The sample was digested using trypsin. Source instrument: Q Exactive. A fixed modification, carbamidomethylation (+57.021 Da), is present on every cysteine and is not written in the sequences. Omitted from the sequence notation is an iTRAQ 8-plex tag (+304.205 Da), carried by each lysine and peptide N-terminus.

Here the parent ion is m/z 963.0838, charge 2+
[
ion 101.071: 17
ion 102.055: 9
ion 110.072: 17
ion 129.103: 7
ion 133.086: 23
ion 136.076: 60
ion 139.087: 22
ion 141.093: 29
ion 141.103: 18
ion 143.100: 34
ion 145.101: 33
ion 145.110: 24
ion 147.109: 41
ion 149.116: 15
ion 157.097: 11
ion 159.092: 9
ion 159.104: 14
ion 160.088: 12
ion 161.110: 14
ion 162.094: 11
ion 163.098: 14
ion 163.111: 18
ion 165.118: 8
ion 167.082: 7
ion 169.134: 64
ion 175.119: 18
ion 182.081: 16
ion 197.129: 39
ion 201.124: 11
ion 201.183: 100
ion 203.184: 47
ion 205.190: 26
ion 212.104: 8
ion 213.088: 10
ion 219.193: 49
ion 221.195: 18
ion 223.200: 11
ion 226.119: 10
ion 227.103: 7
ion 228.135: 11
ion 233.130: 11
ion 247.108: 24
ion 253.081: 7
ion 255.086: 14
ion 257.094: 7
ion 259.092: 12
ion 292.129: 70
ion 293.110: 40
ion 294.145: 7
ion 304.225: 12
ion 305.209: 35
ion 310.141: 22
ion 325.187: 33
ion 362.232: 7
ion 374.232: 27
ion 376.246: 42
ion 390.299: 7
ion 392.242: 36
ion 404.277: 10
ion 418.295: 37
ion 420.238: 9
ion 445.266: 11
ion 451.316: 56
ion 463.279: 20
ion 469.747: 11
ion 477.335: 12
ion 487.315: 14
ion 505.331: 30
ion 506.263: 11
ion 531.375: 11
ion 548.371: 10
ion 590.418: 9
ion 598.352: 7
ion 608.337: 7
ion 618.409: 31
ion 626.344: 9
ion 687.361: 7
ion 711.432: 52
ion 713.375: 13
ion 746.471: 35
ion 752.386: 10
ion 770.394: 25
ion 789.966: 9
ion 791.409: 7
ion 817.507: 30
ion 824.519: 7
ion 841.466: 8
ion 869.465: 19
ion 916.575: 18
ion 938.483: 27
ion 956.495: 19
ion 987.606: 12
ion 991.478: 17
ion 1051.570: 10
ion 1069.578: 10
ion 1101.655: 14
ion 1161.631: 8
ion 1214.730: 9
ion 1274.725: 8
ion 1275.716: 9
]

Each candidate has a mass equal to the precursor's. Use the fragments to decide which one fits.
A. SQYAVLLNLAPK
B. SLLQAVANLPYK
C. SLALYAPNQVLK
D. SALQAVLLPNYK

B.

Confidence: very strong
Marked peaks: {"Imm-Q": 101.071, "Imm-Y": 136.076, "intact tag": 305.209, "NLP internal": 325.187, "b(1)": 392.242, "y(1)": 451.316, "a(2)": 477.335, "b(2)-H2O": 487.315, "b(2)": 505.331, "a(3)": 590.418, "b(3)": 618.409, "y(3)": 711.432, "b(4)": 746.471, "b(5)": 817.507, "y(4)": 824.519, "b(6)": 916.575, "b(7)": 987.606, "b(8)": 1101.655, "b(9)": 1214.730}